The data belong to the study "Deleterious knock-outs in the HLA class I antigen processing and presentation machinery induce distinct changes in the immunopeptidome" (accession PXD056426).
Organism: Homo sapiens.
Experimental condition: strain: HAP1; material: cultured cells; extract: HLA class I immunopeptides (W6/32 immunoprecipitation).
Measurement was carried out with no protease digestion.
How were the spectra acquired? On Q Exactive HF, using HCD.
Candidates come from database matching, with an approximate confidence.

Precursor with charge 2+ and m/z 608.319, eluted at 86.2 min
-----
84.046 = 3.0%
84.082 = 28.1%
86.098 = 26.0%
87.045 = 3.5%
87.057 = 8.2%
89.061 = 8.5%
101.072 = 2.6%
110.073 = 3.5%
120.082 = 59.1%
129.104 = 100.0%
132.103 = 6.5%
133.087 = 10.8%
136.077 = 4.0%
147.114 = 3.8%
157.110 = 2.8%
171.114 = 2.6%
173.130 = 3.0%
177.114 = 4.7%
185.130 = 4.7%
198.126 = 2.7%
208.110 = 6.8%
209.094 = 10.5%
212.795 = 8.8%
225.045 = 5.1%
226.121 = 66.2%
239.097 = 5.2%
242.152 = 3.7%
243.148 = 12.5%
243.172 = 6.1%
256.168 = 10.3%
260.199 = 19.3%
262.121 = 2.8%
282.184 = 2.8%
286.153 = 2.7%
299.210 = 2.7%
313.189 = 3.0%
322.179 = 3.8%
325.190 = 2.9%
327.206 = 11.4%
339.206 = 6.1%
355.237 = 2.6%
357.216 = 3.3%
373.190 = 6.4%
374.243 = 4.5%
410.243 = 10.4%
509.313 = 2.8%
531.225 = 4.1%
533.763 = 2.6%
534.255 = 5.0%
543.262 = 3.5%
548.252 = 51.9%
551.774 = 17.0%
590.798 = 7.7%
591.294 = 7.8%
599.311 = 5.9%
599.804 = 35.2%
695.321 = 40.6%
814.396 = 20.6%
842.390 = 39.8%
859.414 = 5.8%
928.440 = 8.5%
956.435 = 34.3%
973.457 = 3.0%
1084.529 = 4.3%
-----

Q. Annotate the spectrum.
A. 132.103 y1; 260.199 y2; 374.243 y3; 286.153 b2; 548.252 b4; 695.321 b5; 842.390 b6; 956.435 b7; 1084.529 b8; 243.172 y2-NH3; 357.216 y3-NH3; 531.225 b4-NH3; 533.763 b8-H2O(2+); 534.255 b8-NH3(2+); 814.396 a6; 928.440 a7; 599.311 p-H2O(2+); 599.804 p-NH3(2+); 243.148 internal NK; 262.121 internal FN; 84.046 Imm-E-H2O; 84.082 Imm-K-NH3; 86.098 Imm-L/I; 87.057 Imm-N; 120.082 Imm-F

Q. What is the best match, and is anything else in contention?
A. REFDFFNKI
Estimated confidence: near certain

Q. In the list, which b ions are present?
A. b2, b4, b5, b6, b7 and b8.

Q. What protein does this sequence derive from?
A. Putative inactive phosphatidylinositol 4-kinase alpha-like protein P1 (PI4KAP1, Q8N8J0), residues 200 to 208; it is shared, with other genes numbering 1.